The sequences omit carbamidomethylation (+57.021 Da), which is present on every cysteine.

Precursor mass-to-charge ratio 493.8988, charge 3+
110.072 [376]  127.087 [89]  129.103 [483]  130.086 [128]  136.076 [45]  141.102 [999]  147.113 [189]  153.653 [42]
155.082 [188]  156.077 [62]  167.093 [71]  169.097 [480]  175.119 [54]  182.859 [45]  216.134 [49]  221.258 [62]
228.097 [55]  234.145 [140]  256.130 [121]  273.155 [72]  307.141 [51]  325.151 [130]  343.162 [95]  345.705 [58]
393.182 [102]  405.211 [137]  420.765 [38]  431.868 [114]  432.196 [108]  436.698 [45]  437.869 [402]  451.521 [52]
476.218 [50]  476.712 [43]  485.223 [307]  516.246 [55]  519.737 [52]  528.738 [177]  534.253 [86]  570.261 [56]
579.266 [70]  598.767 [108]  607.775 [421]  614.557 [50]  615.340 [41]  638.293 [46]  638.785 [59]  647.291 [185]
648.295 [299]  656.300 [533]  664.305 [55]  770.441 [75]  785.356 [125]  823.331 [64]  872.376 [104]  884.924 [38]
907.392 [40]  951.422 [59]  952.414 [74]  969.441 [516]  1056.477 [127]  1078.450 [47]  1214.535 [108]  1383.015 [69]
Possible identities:
1. PAPGTSPSHNEGNSK: 99%
Mods: none
Molecular formula: C60H94N20O24
Calculated monoisotopic mass: 1478.6750 Da
Mass error: -0.3 ppm
Bonds covered: 12 of 14
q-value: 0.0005
Protein match: EH domain-containing and endocytosis protein 1 (EDE1, P34216)
Residues: 1174-1188
Organism: Saccharomyces cerevisiae
Specificity: one end was not made by the enzyme
Order not shown by the fragments: P1-A2, G12-N13
Marked peaks:
110.072 [376][immonium H]  127.087 [89][PG-CO internal]  129.103 [483][y1-H2O]  130.086 [128][y1-NH3]  136.076 [45][unknown]  141.102 [999][a2]  147.113 [189][y1]  153.653 [42][unknown]
155.082 [188][PG internal]  156.077 [62][unknown]  167.093 [71][unknown]  169.097 [480][b2]  175.119 [54][unknown]  182.859 [45][unknown]  216.134 [49][y2-H2O]  221.258 [62][unknown]
228.097 [55][unknown]  234.145 [140][y2]  256.130 [121][PGT internal]  273.155 [72][unknown]  307.141 [51][unknown]  325.151 [130][unknown]  343.162 [95][PGTS internal]  345.705 [58][unknown]
393.182 [102][y7++]  405.211 [137][y4]  420.765 [38][unknown]  431.868 [114][unknown]  432.196 [108][unknown]  436.698 [45][y8++]  437.869 [402][y13+++]  451.521 [52][unknown]
476.218 [50][y9-H2O++]  476.712 [43][y9-NH3++]  485.223 [307][y9++]  516.246 [55][y5-H2O]  519.737 [52][y10-H2O++]  528.738 [177][y10++]  534.253 [86][y5]  570.261 [56][y11-H2O++]
579.266 [70][y11++]  598.767 [108][y12-H2O++]  607.775 [421][y12++]  614.557 [50][unknown]  615.340 [41][unknown]  638.293 [46][unknown]  638.785 [59][unknown]  647.291 [185][y13-H2O++]
648.295 [299][y6]  656.300 [533][y13++]  664.305 [55][unknown]  770.441 [75][unknown]  785.356 [125][y7]  823.331 [64][unknown]  872.376 [104][unknown]  884.924 [38][unknown]
907.392 [40][unknown]  951.422 [59][y9-H2O]  952.414 [74][y9-NH3]  969.441 [516][y9]  1056.477 [127][y10]  1078.450 [47][unknown]  1214.535 [108][y12]  1383.015 [69][unknown]

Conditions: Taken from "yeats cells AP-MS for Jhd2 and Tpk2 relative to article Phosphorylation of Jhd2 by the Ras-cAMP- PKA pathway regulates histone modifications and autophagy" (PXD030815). Source species: Saccharomyces cerevisiae. Conditions of this sample: material: affinity-purified protein complexes from cell lysate; medium: YPD rich medium; time: grown to OD600 1.0; extract: anti-FLAG or IgG bead affinity purification, on-bead trypsin digest. Cleaved with trypsin. Spectra from Q Exactive HF, fragmentation method HCD.